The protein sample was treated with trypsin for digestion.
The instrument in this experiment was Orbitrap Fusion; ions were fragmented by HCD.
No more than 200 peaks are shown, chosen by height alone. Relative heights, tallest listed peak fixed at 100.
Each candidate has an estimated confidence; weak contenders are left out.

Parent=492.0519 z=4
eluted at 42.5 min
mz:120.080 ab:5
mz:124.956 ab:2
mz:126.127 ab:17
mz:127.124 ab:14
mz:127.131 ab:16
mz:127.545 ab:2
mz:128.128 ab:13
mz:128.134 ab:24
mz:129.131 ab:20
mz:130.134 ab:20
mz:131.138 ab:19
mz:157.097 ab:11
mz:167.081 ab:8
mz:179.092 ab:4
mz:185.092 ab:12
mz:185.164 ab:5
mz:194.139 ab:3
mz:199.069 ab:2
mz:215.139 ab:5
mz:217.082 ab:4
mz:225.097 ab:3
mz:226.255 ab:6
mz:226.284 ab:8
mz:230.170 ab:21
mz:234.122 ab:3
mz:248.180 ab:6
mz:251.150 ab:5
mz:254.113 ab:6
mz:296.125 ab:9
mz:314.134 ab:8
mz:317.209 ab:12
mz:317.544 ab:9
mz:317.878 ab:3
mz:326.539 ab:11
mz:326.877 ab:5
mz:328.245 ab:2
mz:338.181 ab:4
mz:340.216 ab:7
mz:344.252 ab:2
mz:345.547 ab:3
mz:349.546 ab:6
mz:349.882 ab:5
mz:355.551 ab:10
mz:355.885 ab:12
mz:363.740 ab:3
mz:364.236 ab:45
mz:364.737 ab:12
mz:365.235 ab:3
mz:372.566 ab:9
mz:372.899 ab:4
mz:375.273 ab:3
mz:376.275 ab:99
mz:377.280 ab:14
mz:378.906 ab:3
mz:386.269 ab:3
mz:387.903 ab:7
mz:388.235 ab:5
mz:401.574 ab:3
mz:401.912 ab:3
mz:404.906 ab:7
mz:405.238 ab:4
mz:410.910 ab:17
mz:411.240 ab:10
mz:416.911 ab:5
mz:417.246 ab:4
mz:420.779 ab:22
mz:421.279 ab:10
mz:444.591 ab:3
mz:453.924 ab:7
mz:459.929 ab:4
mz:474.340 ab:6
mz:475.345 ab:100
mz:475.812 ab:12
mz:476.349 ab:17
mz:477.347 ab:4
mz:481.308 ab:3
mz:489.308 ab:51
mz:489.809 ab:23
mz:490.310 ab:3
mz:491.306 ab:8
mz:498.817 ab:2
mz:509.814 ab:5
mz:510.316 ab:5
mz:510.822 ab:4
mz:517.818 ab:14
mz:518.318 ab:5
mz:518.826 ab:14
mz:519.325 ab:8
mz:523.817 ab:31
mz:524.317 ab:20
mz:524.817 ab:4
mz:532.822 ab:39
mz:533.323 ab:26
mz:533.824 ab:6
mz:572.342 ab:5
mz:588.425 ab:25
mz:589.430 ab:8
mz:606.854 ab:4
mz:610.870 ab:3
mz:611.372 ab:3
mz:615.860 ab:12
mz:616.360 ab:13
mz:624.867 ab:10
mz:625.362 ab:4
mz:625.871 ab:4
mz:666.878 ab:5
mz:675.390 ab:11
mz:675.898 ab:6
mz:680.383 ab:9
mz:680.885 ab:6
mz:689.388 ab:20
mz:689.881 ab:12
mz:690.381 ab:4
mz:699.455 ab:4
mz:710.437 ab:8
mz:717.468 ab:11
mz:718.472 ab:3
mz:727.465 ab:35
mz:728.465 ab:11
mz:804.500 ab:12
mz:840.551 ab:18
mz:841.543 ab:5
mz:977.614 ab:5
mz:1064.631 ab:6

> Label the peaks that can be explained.
475.345  y2
376.275  y1
489.308  b6 2+
364.236  b4 2+
532.822  b7 2+
727.465  b4
523.817  b7-H2O 2+
533.323  b7 2+ M+1
588.425  y3
128.134  reporter ion
489.809  b6 2+ M+1
420.779  b5 2+
230.170  intact tag
689.388  b10 2+
130.134  reporter ion
524.317  b7-H2O 2+ M+1
129.131  reporter ion
131.138  reporter ion
840.551  b5
126.127  reporter ion
476.349  y2 M+1
127.131  reporter ion
127.124  reporter ion
377.280  y1 M+1
128.128  reporter ion
616.360  b9-NH3 2+
364.737  b4 2+ M+1
355.885  b7 3+ M+1
804.500  y5
185.092  int SP
615.860  b9-H2O 2+
728.465  b4 M+1
717.468  y4
326.539  b6 3+
157.097  int SP-CO
624.867  b9 2+
421.279  b5 2+ M+1
355.551  b7 3+
680.383  b10-H2O 2+
296.125  int PSE-H2O
589.430  y3 M+1
710.437  b4-NH3
314.134  int PSE
167.081  int SP-H2O
387.903  b8 3+
1064.631  b7
533.824  b7 2+ M+2
680.885  b10-H2O 2+ M+1
326.877  b6 3+ M+1
388.235  b8 3+ M+1
977.614  b6
251.150  int LH
572.342  b8-H2O 2+
416.911  b9 3+
338.181  int LHS
625.362  b9 2+ M+1
524.817  b7-H2O 2+ M+2
459.929  b10 3+
699.455  y4-H2O
217.082  int SE
417.246  b9 3+ M+1
386.269  b1
610.870  y9-H2O 2+
490.310  b6 2+ M+2
225.097  int HS
611.372  y9-H2O 2+ M+1
718.472  y4 M+1
365.235  b4 2+ M+2

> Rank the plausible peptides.
[+229.1629]-RLIDLHSPSEIVK[+229.1629]
Chance of being right: 0.99
Next best: -